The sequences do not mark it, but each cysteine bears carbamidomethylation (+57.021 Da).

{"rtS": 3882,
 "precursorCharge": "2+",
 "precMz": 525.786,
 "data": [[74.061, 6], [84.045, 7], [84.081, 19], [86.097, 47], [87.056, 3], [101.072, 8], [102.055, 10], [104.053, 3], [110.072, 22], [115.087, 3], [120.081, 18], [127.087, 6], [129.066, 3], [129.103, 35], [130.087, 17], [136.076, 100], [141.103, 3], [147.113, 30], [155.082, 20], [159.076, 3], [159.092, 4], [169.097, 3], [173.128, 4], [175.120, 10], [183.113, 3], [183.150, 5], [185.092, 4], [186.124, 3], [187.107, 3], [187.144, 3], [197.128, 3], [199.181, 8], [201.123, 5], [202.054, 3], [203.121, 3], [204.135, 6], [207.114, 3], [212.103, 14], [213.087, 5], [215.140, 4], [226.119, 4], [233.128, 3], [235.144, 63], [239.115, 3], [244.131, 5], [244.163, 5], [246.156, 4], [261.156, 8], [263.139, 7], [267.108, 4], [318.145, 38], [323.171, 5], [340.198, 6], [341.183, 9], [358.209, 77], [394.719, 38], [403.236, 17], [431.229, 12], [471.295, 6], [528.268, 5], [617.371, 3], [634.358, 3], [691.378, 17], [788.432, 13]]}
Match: YVPGYIPNK
Match probability: 0.99
Theoretical neutral mass: 1049.5546 Da | Bond coverage: 7 of 8 | From protein: Aspartic protease 3 (asp-3, P55956) | Protein's organism: Caenorhabditis elegans
Fragment ions:
147.113 y1
261.156 y2
358.209 y3
471.295 y4
634.358 y5
691.378 y6
788.432 y7
394.719 y7++
263.139 b2
129.103 y1-H2O
130.087 y1-NH3
244.131 y2-NH3
340.198 y3-H2O
341.183 y3-NH3
235.144 a2
127.087 internal PG-CO
155.082 internal PG
197.128 internal VP
212.103 internal PN
318.145 internal PGY
431.229 internal PGYI
84.081 imm K-NH3
86.097 imm L/I
87.056 imm N
136.076 imm Y

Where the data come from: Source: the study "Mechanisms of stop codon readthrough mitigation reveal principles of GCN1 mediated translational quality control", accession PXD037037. Organisms in this study: Caenorhabditis elegans and Homo sapiens. Proteins were digested with trypsin. MS instrument: Q Exactive HF | fragmentation: HCD.